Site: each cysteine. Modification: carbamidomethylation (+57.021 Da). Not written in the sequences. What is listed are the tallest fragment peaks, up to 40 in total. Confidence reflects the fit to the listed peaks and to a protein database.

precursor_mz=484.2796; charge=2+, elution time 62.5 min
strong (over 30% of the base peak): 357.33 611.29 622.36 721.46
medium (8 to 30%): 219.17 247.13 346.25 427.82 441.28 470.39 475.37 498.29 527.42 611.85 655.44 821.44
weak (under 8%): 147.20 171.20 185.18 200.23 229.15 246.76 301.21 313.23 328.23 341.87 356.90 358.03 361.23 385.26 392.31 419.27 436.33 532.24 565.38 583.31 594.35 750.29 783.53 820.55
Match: [+42.0106]-AAQQGLPIK, very strong, 99%
Calculated mass: 966.5498 Da | Share of listed intensity explained: 62% | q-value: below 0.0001 | Source protein: Clathrin heavy chain linker core motif domain-containing protein (AB1Y20_005213, A0AB34J3M4) | Position in protein: 2-10 | Measured neutral mass: 966.545 Da | Stretches of unproven order: P7-I8
Labelled peaks: 147.20 is y1; 185.18 is b2; 313.23 is b3; 328.23 is y6^2; 357.33 is y3; 392.31 is y7^2; 427.82 is y8^2; 441.28 is b4; 470.39 is y4; 475.37 is p-H2O^2; 498.29 is b5; 527.42 is y5; 583.31 is a6; 594.35 is b6-NH3; 611.29 is b6; 655.44 is y6; 783.53 is y7; 821.44 is b8

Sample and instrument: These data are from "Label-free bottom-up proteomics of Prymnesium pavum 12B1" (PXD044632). The sample analysed here came from Prymnesium parvum. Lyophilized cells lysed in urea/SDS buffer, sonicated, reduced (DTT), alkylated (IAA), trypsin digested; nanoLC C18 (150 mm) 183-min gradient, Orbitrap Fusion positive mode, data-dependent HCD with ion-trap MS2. Sample details: strain: 12B1; material: lyophilized cell pellet; extract: tryptic peptides (urea/SDS lysate). Proteins were cut into peptides with trypsin. Acquired on Orbitrap Fusion with CID. Fragments were measured at unit resolution, so match them within 0.5 m/z.